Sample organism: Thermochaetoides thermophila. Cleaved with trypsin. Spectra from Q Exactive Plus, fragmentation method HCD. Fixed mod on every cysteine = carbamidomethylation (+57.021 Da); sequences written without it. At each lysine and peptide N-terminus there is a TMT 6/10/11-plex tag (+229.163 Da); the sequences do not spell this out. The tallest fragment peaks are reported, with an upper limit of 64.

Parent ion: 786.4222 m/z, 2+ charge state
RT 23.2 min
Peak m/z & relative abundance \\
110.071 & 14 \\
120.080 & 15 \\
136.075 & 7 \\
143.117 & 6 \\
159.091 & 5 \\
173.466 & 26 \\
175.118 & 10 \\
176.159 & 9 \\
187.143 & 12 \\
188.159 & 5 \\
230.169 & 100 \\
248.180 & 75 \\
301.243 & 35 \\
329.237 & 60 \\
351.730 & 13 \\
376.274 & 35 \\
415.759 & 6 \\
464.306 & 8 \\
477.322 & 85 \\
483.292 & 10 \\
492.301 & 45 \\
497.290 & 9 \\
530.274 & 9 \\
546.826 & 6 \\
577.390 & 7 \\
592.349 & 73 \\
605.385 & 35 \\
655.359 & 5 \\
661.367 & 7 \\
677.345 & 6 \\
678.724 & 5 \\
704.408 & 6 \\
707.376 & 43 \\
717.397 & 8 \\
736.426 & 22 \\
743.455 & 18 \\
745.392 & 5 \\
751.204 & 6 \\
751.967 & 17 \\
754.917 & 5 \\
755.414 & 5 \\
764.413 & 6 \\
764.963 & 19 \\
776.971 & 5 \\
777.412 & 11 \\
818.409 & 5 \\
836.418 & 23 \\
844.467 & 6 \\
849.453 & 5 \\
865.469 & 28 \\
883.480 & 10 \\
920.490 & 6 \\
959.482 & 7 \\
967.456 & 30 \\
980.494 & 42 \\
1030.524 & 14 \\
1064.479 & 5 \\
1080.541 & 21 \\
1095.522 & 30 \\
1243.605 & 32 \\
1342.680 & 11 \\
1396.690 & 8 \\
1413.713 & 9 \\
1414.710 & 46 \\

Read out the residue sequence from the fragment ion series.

Since the precursor at m/z 786.4222 has charge 2+, its neutral mass is 1570.830 Da.

In the y series, reading runs from the C-terminus and begins at water plus a proton (19.018):
y1 376.274: +357.256 = K(+229.16)
y2 477.322: +101.048 = T
y3 592.349: +115.027 = D
y4 707.376: +115.027 = a mass that would fit D
y5 836.418: +129.042 = E
y6 967.456: +131.038 = M
y7 1080.541: +113.085 = L/I
y8 1243.605: +163.064 = Y
What is left from the last y ion to MH+: 328.23 = V with the terminal +229.16

b ions: N-terminus first, starting mass one proton (1.007):
b1 329.237: +328.230 = V with the terminal +229.16
b2 492.301: +163.064 = Y
b3 605.385: +113.084 = L/I
b4 736.426: +131.041 = M
b5 865.469: +129.043 = E
b6 980.494: +115.025 = a mass that would fit D
b7 1095.522: +115.028 = D
From the last b ion to the whole peptide (MH+, less water): 458.30 = a gap that fits K(+229.16) + T (order open)

These steps get as far as VYLME[gap 115.025]DTK, leaving the gaps open. Each L may be isoleucine.

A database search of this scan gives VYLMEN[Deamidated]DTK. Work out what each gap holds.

The gap of 115.025 is N[Deamidated], calculated 115.027.
Peptide mass: 1570.832 Da (calculated).

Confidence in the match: 99%
Identified fragments: 136.08 = imm(Y), 230.17 = whole tag, 301.24 = a1, 329.24 = b1, 376.27 = y1, 464.31 = a2, 477.32 = y2, 492.30 = b2, 577.39 = a3, 592.35 = y3, 605.39 = b3, 707.38 = y4, 736.43 = b4, 777.41 = precursor-H2O++, 818.41 = y5-H2O, 836.42 = y5, 865.47 = b5, 967.46 = y6, 980.49 = b6, 1080.54 = y7, 1095.52 = b7, 1243.61 = y8